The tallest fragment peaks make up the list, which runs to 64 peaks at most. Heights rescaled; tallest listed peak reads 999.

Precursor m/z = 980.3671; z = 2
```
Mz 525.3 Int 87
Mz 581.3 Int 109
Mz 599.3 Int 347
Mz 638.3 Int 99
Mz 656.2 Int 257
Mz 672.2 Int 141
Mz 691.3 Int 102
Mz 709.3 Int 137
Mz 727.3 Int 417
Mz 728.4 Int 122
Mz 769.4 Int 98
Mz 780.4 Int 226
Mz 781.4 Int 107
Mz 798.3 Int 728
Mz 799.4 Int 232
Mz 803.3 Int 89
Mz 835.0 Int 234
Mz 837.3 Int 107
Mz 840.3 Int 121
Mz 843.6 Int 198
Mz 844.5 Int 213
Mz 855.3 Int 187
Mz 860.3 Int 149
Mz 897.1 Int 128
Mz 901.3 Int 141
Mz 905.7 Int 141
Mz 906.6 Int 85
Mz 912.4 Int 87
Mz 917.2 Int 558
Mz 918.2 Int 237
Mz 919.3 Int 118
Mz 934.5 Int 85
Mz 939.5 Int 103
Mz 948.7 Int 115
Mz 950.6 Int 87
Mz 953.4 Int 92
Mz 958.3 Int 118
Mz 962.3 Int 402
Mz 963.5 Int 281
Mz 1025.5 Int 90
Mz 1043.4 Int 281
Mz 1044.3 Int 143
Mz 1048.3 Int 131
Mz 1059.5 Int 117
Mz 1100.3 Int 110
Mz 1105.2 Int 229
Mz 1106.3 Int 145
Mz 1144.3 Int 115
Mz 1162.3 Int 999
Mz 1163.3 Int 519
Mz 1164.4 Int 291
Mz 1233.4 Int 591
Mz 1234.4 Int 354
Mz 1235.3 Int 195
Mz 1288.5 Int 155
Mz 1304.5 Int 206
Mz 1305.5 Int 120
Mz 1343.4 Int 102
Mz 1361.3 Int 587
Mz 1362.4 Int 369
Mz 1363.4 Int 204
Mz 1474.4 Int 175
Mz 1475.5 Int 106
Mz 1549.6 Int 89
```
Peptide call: SDAPDLGAAGGMGGMGGM[Oxidation]GGM[Oxidation]M, probability 90%
Theoretical neutral mass: 1958.7301 Da; Bonds covered: 12 of 21; Observed mass: 1958.720 Da; Order taken from the database: S1-D5, G16-M18, G19-M22
Peak identities:
  581.3 b6-H2O
  599.3 b6
  638.3 b7-H2O
  656.2 b7
  672.2 y7
  709.3 b8-H2O
  727.3 b8
  728.4 b8 13C
  780.4 b9-H2O
  781.4 b9-H2O 13C
  798.3 b9
  799.4 b9 13C
  803.3 y8
  837.3 b10-H2O
  855.3 b10
  860.3 y9
  912.4 b11
  917.2 y10
  918.2 y10 13C
  1025.5 b12-H2O
  1043.4 b12
  1044.3 b12 13C
  1048.3 y11
  1100.3 b13
  1105.2 y12
  1106.3 y12 13C
  1162.3 y13
  1163.3 y13 13C
  1233.4 y14
  1234.4 y14 13C
  1288.5 b15
  1304.5 y15
  1305.5 y15 13C
  1361.3 y16
  1362.4 y16 13C
  1474.4 y17
  1475.5 y17 13C
  1549.6 b18

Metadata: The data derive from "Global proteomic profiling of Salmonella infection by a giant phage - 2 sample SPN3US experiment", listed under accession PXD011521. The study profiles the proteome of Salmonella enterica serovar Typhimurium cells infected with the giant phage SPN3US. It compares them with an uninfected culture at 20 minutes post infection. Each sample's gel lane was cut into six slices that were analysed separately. Cells pelleted and boiled in SDS buffer; SDS-PAGE with six gel slices per lane; TCEP reduction, iodoacetamide alkylation, trypsin digestion; label-free HPLC-ESI-MS/MS on an LTQ Orbitrap Velos Pro. Peptides were generated by digestion with trypsin. Analysis was carried out on LTQ Orbitrap Velos. The fragment scans are low resolution (about ±0.5 m/z).